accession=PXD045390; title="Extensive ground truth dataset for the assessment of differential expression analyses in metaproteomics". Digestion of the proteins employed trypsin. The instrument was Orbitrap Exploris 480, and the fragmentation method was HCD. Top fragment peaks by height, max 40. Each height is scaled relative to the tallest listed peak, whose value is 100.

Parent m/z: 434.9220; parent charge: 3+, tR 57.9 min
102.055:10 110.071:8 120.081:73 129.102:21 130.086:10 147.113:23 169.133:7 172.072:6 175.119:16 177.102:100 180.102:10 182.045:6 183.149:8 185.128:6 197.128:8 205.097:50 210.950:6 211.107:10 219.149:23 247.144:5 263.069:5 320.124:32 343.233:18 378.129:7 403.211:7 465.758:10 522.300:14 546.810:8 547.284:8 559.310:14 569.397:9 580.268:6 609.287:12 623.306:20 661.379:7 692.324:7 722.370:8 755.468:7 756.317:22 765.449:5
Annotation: y1 +K (147.113) | y6 (547.284) | y11^2 (546.810) | y1-18 (129.102) | y1-17 (130.086) | a2 (183.149) | imm. H (110.071)
Leading candidate: LPPVIHVAGTNGK
Est. probability: 0.90
Also possible: n/a
Monoisotopic mass: 1301.7456 Da
Share of listed intensity explained: 14%
Bond coverage: 3 of 12
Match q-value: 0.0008
Neutral mass: 1301.744 Da